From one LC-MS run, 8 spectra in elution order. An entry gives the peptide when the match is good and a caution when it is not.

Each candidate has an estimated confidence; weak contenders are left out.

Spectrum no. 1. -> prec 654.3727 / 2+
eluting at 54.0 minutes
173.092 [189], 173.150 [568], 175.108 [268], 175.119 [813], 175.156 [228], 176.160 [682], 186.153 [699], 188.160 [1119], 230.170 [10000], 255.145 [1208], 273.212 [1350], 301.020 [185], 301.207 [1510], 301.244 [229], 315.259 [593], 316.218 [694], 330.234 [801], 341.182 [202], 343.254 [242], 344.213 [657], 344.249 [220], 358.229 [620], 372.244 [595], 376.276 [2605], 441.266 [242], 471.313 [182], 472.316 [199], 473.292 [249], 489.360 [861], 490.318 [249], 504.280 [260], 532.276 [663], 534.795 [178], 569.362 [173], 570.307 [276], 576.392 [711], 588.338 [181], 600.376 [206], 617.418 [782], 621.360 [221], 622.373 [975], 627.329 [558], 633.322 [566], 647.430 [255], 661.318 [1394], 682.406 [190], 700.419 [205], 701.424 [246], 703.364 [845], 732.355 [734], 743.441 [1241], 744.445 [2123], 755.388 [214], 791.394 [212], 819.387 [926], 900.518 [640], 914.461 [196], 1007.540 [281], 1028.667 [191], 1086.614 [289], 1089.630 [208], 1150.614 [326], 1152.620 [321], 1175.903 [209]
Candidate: [TMT6plex]-AAC[Carbamidomethyl]EASLK[TMT6plex] - 99%
Elemental formula: C50[13C]8H100N12[15N]2O17S
Peak identities: 230.170 cleaved tag; 273.212 a1; 301.207 b1; 344.249 a2; 372.244 b2; 376.276 y1; 489.360 y2; 532.276 b3; 576.392 y3; 633.322 a4; 647.430 y4; 661.318 b4; 732.355 b5; 791.394 a6; 819.387 b6; 914.461 b7-H2O; 1007.540 y7

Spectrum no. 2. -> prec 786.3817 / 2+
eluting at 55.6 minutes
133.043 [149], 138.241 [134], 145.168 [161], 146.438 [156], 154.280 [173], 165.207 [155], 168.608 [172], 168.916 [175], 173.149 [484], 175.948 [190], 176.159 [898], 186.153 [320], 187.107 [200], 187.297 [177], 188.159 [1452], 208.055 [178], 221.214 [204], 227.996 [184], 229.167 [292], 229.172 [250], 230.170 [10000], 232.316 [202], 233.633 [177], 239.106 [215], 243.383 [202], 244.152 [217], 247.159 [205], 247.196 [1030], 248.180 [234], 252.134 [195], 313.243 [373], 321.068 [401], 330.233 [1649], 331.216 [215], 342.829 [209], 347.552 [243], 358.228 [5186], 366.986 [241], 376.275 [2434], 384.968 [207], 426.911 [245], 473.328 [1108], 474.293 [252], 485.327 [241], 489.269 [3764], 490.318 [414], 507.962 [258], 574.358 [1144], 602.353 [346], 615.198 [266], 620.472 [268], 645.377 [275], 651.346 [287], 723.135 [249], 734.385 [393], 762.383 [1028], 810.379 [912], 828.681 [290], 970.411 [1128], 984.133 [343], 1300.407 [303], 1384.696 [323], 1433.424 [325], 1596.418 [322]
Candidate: [TMT6plex]-QMIC[Carbamidomethyl]C[Carbamidomethyl]C[Carbamidomethyl]NK[TMT6plex] - 99%
Elemental formula: C57[13C]8H112N16[15N]2O18S4
Peak identities: 133.043 C(cam) immonium; 230.170 cleaved tag; 321.068 int. C[Carbamidomethyl]C[Carbamidomethyl]; 330.233 a1; 358.228 b1; 376.275 y1; 489.269 b2; 490.318 y2; 574.358 a3; 602.353 b3; 734.385 a4; 762.383 b4; 810.379 y4; 970.411 y5

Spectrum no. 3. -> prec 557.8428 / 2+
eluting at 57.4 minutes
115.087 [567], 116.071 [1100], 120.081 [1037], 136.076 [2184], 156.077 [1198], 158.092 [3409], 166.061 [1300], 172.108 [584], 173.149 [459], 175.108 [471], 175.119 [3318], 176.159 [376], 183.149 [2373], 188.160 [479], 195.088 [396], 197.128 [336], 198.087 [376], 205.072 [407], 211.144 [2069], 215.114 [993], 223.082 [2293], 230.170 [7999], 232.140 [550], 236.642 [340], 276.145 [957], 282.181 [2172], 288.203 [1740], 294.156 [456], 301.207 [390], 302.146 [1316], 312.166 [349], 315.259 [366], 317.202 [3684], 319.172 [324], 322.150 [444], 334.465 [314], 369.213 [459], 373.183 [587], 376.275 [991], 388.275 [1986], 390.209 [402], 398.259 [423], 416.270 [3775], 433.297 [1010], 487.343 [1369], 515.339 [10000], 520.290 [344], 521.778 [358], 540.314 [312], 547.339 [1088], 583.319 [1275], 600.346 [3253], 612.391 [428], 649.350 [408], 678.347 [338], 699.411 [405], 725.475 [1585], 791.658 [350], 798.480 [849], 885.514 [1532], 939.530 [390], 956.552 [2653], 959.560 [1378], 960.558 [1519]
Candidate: [TMT6plex]-SVVPIASGR - 99%
Elemental formula: C46[13C]4H88N13[15N]O14
Peak identities: 158.092 y1-NH3; 175.119 y1; 183.149 int. PI-CO; 197.128 int. VP; 211.144 int. PI; 215.114 y2-NH3; 230.170 cleaved tag; 232.140 y2; 282.181 int. PIA; 302.146 y3-NH3; 317.202 b1; 319.172 y3; 369.213 int. PIAS; 373.183 y4-NH3; 388.275 a2; 390.209 y4; 398.259 b2-H2O; 416.270 b2; 487.343 a3; 515.339 b3; 583.319 y6-NH3; 600.346 y6; 612.391 b4; 699.411 y7; 725.475 b5; 798.480 y8

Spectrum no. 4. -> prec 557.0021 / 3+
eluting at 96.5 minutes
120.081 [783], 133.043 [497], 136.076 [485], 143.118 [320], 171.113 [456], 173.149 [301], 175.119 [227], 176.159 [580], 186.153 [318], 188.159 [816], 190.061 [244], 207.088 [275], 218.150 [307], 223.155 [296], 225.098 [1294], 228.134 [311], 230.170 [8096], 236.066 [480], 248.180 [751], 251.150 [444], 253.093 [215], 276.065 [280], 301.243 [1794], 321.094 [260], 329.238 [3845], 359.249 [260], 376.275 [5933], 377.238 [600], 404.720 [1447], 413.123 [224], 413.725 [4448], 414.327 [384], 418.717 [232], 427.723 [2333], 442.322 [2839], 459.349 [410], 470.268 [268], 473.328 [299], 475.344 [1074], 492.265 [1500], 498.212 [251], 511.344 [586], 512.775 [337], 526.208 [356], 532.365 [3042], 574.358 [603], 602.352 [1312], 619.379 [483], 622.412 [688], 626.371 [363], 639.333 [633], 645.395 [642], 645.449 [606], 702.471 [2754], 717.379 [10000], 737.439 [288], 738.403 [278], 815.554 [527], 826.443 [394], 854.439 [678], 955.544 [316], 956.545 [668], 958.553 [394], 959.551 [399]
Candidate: [TMT6plex]-VIC[Carbamidomethyl]DHLGLGVK[TMT6plex] - 99%
Elemental formula: C69[13C]8H131N17[15N]2O19S
Peak identities: 133.043 C(cam) immonium; 143.118 int. LG-CO; 171.113 int. LG; 223.155 int. HL-CO; 225.098 int. DH-CO; 228.134 int. GLG; 230.170 cleaved tag; 251.150 int. HL; 253.093 int. DH; 276.065 int. C[Carbamidomethyl]D; 301.243 a1; 329.238 b1; 359.249 y1-NH3; 376.275 y1; 413.123 int. C[Carbamidomethyl]DH; 414.327 a2; 418.717 b5-H2O++; 427.723 b5++; 442.322 b2; 475.344 y2; 512.775 b7++; 526.208 int. IC[Carbamidomethyl]DH; 532.365 y3; 574.358 a3; 602.352 b3; 645.449 y4; 702.471 y5; 717.379 b4; 815.554 y6; 826.443 a5; 854.439 b5

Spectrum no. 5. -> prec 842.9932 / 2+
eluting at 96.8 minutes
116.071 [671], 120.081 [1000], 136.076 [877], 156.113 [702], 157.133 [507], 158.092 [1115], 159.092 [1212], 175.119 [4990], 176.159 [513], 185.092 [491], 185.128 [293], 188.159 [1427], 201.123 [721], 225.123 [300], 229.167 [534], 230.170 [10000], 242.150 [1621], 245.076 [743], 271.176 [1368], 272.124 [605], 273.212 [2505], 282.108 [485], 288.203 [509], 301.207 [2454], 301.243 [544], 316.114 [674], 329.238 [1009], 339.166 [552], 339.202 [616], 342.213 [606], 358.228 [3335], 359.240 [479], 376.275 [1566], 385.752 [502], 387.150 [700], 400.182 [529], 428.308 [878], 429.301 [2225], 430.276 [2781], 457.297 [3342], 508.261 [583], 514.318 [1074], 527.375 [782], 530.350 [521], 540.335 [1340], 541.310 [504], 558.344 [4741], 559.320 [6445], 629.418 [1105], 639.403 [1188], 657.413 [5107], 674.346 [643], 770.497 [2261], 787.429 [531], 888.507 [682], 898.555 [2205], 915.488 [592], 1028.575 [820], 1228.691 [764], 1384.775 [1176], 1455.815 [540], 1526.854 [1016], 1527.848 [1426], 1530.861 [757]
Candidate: [TMT6plex]-AGVTVIQIDEAALR - 99%
Elemental formula: C71[13C]4H130N19[15N]O23
Peak identities: 157.133 int. AL-CO; 158.092 y1-NH3; 175.119 y1; 185.128 int. AL; 201.123 int. VT; 230.170 cleaved tag; 242.150 int. IQ; 245.076 int. DE; 271.176 y2-NH3; 272.124 int. EAA; 273.212 a1; 288.203 y2; 301.207 b1; 316.114 int. DEA; 342.213 y3-NH3; 358.228 b2; 359.240 y3; 387.150 int. DEAA; 429.301 a3; 430.276 y4; 457.297 b3; 530.350 a4; 540.335 b4-H2O; 541.310 y5-H2O; 558.344 b4; 559.320 y5; 629.418 a5; 639.403 b5-H2O; 657.413 b5; 674.346 y6; 770.497 b6; 787.429 y7; 898.555 b7; 915.488 y8; 1028.575 y9; 1228.691 y11; 1384.775 y13

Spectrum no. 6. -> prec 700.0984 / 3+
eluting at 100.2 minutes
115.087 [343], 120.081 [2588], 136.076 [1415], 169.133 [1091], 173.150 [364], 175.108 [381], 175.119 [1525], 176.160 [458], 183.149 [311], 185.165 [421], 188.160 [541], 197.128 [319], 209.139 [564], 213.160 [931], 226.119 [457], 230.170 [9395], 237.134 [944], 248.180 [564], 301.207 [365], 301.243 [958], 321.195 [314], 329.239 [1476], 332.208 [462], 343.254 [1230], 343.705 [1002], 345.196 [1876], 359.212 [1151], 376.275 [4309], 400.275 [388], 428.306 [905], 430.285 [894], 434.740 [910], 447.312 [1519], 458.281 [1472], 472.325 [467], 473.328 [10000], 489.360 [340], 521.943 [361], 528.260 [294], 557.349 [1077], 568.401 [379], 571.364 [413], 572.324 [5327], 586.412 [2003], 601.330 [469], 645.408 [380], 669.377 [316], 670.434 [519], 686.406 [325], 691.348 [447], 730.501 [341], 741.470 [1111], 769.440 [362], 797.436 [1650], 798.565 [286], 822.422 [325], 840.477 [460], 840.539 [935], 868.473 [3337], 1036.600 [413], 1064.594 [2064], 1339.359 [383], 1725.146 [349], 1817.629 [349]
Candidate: [TMT6plex]-DINPQAPVHVLVIPK[TMT6plex] - 99%
Elemental formula: C92[13C]8H166N22[15N]2O24
Peak identities: 169.133 int. PV-CO; 185.165 int. VL-CO; 197.128 int. PV; 209.139 int. VH-CO; 213.160 int. VL; 226.119 int. PQ; 230.170 cleaved tag; 237.134 int. VH; 345.196 b1; 376.275 y1; 430.285 a2; 458.281 b2; 473.328 y2; 568.401 y3-H2O; 572.324 b3; 586.412 y3; 601.330 b9++; 645.408 int. PVHVLV; 669.377 b4; 769.440 a5; 797.436 b5; 798.565 y5; 840.477 a6; 868.473 b6; 1036.600 a8; 1064.594 b8

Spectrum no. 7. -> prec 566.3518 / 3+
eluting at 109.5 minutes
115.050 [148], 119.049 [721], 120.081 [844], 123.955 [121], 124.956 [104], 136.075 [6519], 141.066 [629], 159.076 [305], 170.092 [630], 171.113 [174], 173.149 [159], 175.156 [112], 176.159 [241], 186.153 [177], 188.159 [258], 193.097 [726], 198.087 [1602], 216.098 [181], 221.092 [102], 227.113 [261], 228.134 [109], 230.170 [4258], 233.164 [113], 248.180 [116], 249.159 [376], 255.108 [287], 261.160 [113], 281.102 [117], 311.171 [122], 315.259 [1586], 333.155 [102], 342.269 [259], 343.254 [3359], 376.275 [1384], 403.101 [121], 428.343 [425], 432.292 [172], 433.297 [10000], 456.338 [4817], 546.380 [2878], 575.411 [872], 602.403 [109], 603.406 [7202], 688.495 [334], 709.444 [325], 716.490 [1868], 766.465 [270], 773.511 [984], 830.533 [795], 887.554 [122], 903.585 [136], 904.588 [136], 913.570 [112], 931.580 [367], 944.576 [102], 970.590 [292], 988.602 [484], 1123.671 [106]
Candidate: [TMT6plex]-ILFIGGTGYIGK[TMT6plex] - 99%
Elemental formula: C76[13C]8H135N15[15N]2O19
Peak identities: 115.050 int. GG; 120.081 F immonium; 136.075 Y immonium; 141.066 int. GT-H2O; 159.076 int. GT; 171.113 int. IG; 193.097 int. GY-CO; 198.087 int. GGT-H2O; 216.098 int. GGT; 221.092 int. GY; 228.134 int. IGG; 230.170 cleaved tag; 233.164 int. LF-CO; 261.160 int. LF; 315.259 a1; 343.254 b1; 376.275 y1; 428.343 a2; 433.297 y2; 456.338 b2; 546.380 y3; 575.411 a3; 603.406 b3; 688.495 a4; 709.444 y4; 716.490 b4; 766.465 y5; 773.511 b5; 830.533 b6; 903.585 a7; 904.588 a7 iso1; 913.570 b7-H2O; 931.580 b7; 970.590 b8-H2O; 988.602 b8

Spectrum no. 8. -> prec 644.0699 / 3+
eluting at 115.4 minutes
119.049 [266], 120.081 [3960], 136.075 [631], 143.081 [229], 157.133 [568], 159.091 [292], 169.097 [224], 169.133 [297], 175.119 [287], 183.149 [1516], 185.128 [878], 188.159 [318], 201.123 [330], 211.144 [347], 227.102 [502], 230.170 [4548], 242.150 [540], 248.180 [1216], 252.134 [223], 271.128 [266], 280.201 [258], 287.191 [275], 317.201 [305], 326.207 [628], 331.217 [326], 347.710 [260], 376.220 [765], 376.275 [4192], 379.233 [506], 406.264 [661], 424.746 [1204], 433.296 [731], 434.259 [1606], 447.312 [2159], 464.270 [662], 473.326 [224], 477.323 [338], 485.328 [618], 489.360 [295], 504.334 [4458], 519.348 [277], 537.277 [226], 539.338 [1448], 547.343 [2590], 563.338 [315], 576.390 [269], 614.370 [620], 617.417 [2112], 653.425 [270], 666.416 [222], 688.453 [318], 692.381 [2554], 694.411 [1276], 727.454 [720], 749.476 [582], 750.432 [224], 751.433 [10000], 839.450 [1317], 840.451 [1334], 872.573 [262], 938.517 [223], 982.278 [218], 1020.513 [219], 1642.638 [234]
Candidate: [TMT6plex]-GFIFGPPIALAIGAK[TMT6plex] - 50%; or [TMT6plex]-GFLFGPPIALAIGAK[TMT6plex] - 50%
Peak identities (best match): 120.081 F immonium; 157.133 int. IA-CO; 183.149 int. PI-CO; 185.128 int. IA; 211.144 int. PI; 230.170 cleaved tag; 242.150 int. AIG; 252.134 int. GPP; 287.191 b1; 376.275 y1; 379.233 int. PPIA; 406.264 a2; 434.259 b2; 447.312 y2; 504.334 y3; 519.348 a3; 547.343 b3; 617.417 y4; 666.416 a4; 688.453 y5; 694.411 b4; 751.433 b5; 872.573 y7

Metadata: The proteins had been digested by trypsin. Acquisition details: instrument Q Exactive, fragmentation HCD.